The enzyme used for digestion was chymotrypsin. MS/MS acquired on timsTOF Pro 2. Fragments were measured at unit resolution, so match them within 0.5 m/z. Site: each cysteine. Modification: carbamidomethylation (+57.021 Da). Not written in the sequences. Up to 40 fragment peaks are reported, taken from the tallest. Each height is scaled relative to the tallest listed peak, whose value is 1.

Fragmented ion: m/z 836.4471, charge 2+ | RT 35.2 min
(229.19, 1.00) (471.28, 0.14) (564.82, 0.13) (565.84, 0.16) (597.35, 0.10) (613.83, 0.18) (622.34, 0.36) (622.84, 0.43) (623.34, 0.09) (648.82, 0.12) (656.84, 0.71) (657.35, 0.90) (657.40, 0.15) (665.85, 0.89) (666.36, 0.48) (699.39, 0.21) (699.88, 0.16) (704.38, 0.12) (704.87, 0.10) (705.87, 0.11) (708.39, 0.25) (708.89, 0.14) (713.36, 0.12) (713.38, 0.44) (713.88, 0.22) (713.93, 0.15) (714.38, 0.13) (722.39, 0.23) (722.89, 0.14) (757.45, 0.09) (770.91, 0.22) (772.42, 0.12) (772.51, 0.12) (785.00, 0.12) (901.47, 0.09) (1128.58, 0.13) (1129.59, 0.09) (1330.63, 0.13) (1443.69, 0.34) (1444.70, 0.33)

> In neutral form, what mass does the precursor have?
1670.880 Da, obtained as 2 × (m/z − 1.00728).

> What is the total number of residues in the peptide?
15 residues in total.

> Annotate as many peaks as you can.
229.19 = y2+; 564.82 = b10++; 622.34 = b11++; 657.35 = y6+; 665.85 = b12++; 722.39 = b13++; 770.91 = b14++; 772.42 = a7+; 901.47 = b8+; 1128.58 = b10+; 1129.59 = b10+ isotope; 1330.63 = b12+; 1443.69 = b13+; 1444.70 = b13+ isotope

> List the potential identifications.
1) SSLNLRETNLDSLPL | 0.99